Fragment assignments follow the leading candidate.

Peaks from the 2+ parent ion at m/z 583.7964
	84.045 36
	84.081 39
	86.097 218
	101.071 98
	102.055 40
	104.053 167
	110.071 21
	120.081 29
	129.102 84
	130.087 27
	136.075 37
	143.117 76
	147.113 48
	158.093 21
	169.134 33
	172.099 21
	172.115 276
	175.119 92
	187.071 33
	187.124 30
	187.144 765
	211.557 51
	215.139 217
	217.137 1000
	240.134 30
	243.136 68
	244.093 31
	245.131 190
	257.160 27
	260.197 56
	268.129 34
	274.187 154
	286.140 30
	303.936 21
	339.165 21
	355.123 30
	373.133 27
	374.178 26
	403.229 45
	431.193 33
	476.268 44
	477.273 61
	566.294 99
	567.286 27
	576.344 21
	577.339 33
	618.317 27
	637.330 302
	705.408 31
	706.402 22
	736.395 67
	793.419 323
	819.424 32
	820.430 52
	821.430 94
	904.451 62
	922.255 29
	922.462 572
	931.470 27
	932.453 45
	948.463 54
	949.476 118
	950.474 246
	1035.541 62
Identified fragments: 175.119 = y1, 274.187 = y2, 403.229 = y3, 566.294 = y4, 637.330 = y5, 736.395 = y6, 793.419 = y7, 922.462 = y8, 1035.541 = y9, 245.131 = b2, 374.178 = b3, 431.193 = b4, 158.093 = y1-NH3, 257.160 = y2-NH3, 904.451 = y8-H2O, 217.137 = a2, 187.071 = internal EG, 215.139 = internal IE-CO, 243.136 = internal IE, 268.129 = internal EGV-H2O, 286.140 = internal EGV, 84.045 = immonium E-H2O, 86.097 = immonium L/I, 102.055 = immonium E, 104.053 = immonium M, 136.075 = immonium Y
Possible sequences:
1. MIEGVAYEVR (confidence 99%)
Modified residues: none
Chemical formula: C51H83N13O16S
Explained intensity: 59%
Bonds covered: 9 of 9
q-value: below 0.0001
Protein match: Myosin-binding protein C, slow-type (Mybpc1, A0A571BEN1)
Organism: Mus musculus
Neutral mass: 1165.578 Da

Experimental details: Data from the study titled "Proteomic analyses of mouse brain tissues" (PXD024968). Sample: Mus musculus. Digestion was done with trypsin. Instrument: Q Exactive HF, HCD.